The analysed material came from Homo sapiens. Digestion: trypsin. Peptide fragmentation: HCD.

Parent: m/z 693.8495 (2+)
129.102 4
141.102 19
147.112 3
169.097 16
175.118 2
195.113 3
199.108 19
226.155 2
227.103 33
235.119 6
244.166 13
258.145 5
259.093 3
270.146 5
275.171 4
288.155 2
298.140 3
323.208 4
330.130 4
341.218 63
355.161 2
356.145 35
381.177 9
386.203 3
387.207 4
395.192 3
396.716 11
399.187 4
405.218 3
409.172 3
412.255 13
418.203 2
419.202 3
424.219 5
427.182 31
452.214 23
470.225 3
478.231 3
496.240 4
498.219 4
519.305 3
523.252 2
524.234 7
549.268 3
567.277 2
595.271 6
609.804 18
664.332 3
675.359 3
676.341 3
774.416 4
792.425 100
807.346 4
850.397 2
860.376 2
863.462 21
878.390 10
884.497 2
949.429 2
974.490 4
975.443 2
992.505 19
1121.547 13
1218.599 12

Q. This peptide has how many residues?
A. 14 residues in total.

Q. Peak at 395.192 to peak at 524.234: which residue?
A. A gap of 129.042 fits glutamate (E), residue mass 129.043.

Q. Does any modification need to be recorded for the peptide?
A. No, none to report.

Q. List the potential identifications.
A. PAPEEAPPGEAPPK (99%)

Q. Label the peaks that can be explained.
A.
ion	m/z
y1+	147.112
y2+	244.166
y3+	341.218
y4+	412.255
y8+	792.425
y8++	396.716
y9+	863.462
y10+	992.505
y11+	1121.547
y12+	1218.599
y12++	609.804
b2+	169.097
b4+	395.192
b5+	524.234
b6+	595.271
b10+	975.443
y1-H2O+	129.102
y2-H2O+	226.155
y3-H2O+	323.208
y8-H2O+	774.416
y10-H2O+	974.490
a2+	141.102
a5+	496.240
a6+	567.277
internal-PP	195.113
internal-PE-CO	199.108
internal-PE	227.103
internal-EE	259.093
internal-APE	298.140
internal-EEA	330.130
internal-PGEA	355.161
internal-PEE	356.145
internal-PPGE	381.177
internal-APEE	427.182
internal-PPGEA	452.214
internal-PPGEAP	549.268

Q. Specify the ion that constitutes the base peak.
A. Peak m/z 792.425 -> y8+: the last 8 residues (PPGEAPPK), charge 1+.